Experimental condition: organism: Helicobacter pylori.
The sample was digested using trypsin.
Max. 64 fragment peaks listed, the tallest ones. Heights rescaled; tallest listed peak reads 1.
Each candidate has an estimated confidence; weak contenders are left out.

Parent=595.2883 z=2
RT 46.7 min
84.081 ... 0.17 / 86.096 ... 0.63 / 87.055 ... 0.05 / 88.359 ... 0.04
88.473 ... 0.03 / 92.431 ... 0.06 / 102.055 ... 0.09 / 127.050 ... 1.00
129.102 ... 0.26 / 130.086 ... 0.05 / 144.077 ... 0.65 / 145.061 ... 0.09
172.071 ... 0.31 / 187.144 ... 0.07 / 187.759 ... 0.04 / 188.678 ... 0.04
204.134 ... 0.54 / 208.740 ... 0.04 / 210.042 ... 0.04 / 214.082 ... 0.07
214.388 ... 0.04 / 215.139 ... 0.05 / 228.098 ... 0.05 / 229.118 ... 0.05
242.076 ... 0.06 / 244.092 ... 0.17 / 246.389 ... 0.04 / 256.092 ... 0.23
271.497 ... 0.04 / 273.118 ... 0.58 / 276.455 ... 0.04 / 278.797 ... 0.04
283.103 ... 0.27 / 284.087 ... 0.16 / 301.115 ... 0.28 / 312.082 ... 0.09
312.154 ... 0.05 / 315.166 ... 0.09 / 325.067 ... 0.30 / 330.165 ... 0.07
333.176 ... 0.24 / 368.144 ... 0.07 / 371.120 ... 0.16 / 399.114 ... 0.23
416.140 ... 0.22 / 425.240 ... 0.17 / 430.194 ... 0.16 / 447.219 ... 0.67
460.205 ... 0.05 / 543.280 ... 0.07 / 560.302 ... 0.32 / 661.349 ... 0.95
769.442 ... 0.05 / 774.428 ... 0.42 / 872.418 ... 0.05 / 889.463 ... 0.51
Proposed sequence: (cam)-NEDITINEGK
Posterior probability: 0.55
Competing matches: NE(cam)DITINEGK (0.30); another sequence or form (0.15)
Observed mass: 1188.562 Da
Peak identities (first sequence):
immonium K-NH3: 84.081
immonium L/I: 86.096
immonium N: 87.055
immonium E: 102.055
y(1)-H2O+: 129.102
y(1)-NH3+: 130.086
a(1)+: 144.077
b(1)+: 172.071
int IT-CO: 187.144
y(2)+: 204.134
int IT: 215.139
int DI: 229.118
int NE: 244.092
a(2)+: 273.118
b(2)-H2O+: 283.103
b(2)-NH3+: 284.087
b(2)+: 301.115
int DIT-H2O: 312.154
y(3)-H2O+: 315.166
int DIT: 330.165
y(3)+: 333.176
b(3)-NH3+: 399.114
b(3)+: 416.140
y(4)-NH3+: 430.194
y(4)+: 447.219
y(5)-NH3+: 543.280
y(5)+: 560.302
y(6)+: 661.349
y(7)+: 774.428
y(8)+: 889.463